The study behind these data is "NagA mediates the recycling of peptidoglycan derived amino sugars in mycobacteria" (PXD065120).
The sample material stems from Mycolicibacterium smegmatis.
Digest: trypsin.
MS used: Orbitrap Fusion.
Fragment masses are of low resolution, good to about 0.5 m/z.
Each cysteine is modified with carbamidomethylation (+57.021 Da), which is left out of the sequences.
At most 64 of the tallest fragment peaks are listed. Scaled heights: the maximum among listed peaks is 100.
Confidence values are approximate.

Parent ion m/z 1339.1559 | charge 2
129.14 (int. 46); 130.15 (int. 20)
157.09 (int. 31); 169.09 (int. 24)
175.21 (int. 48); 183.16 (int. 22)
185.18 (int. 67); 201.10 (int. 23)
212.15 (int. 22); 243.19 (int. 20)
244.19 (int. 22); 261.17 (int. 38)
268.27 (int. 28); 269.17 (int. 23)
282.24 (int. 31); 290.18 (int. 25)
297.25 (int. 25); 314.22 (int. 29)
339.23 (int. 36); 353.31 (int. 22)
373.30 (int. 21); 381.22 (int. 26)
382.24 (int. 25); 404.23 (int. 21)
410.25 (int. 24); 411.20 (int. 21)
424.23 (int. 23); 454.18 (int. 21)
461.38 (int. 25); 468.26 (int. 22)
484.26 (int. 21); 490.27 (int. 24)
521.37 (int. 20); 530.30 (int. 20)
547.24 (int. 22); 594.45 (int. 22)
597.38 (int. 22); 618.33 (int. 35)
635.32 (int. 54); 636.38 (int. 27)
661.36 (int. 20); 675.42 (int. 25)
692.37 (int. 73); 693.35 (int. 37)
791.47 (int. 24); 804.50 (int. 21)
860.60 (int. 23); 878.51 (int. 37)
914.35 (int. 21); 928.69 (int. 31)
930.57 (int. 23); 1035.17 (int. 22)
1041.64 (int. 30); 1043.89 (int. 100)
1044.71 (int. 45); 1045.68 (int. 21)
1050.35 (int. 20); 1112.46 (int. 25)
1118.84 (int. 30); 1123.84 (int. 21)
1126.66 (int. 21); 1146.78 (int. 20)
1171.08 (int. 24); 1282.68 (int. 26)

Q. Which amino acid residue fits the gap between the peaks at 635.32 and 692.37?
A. Difference 57.05, in line with glycine (G) (residue mass 57.02).

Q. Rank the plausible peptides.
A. ALEYDPGLAAAHWGIAYSVGPNYNK [0.99]

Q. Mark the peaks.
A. 261.17 = y2 +NK, 424.23 = y3 +Y, 635.32 = y5 +PN, 692.37 = y6 +G, 791.47 = y7 +V, 878.51 = y8 +S, 1041.64 = y9 +Y, 1112.46 = y10 +A, 1282.68 = y12 +GI, 1043.89 = y20++, 185.18 = b2 +AL, 314.22 = b3 +E, 930.57 = b9, 129.14 = y1-H2O, 243.19 = y2-H2O, 244.19 = y2-NH3, 618.33 = y5-NH3, 675.42 = y6-NH3, 157.09 = a2, 661.36 = a6, 636.38 = y5 isotope, 693.35 = y6 isotope

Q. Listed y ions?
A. y2, y3, y5, y6, y7, y8, y9, y10, y12 and y20.

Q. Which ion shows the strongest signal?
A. m/z: 1043.89 | Ion: y20++ | Description: the last 20 residues (PGLAAAHWGIAYSVGPNYNK), charge 2+

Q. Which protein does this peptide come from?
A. Tetratricopeptide TPR_2 (MSMEI_3492, I7FER1), residues 69 to 93 (other genes whose proteins hold it: 1).

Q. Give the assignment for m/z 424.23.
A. m/z 424.23 = y3; the last 3 residues (YNK), charge 1+.